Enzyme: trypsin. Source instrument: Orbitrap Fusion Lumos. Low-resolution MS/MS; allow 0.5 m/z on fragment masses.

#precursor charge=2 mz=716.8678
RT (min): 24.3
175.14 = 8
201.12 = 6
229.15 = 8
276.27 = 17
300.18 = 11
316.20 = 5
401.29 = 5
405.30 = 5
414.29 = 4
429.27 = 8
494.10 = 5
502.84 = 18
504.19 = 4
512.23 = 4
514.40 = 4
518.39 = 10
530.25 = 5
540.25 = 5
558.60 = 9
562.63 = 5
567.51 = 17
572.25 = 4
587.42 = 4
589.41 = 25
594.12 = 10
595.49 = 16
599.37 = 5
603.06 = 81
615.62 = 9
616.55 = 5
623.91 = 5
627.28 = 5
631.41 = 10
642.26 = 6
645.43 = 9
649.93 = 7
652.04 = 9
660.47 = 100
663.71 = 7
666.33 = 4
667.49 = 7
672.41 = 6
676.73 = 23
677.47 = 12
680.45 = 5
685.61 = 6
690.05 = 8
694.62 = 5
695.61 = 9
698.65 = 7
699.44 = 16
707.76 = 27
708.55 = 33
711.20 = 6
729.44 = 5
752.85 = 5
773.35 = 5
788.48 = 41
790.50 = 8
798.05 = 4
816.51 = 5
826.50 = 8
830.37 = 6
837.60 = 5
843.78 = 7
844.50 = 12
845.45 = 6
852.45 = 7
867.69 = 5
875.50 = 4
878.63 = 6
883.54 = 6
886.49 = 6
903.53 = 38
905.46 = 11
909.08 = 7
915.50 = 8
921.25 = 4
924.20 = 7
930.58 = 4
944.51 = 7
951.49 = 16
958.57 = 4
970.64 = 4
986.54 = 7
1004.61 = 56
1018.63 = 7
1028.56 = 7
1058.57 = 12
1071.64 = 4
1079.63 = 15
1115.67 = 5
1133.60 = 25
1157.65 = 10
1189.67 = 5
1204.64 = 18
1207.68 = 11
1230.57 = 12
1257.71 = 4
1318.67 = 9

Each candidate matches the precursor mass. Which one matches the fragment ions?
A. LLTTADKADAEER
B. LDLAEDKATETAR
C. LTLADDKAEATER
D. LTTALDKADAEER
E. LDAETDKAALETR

LDAETDKAALETR, listed as E.

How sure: 99%
Fragment assignments:
| m/z | ion |
|---|---|
| 175.14 | y1 |
| 201.12 | a2 |
| 229.15 | b2 |
| 276.27 | y2 |
| 300.18 | b3 |
| 401.29 | a4 |
| 405.30 | y3 |
| 429.27 | b4 |
| 502.84 | y9++ |
| 512.23 | b5-H2O |
| 518.39 | y4 |
| 530.25 | b5 |
| 567.51 | y10++ |
| 589.41 | y5 |
| 603.06 | y11++ |
| 627.28 | b6-H2O |
| 645.43 | b6 |
| 660.47 | y6 |
| 707.76 | p-H2O++ |
| 773.35 | b7 |
| 788.48 | y7 |
| 826.50 | b8-H2O |
| 844.50 | b8 |
| 845.45 | b8 M+1 |
| 886.49 | y8-NH3 |
| 903.53 | y8 |
| 915.50 | b9 |
| 986.54 | y9-H2O |
| 1004.61 | y9 |
| 1028.56 | b10 |
| 1115.67 | y10-H2O |
| 1133.60 | y10 |
| 1157.65 | b11 |
| 1204.64 | y11 |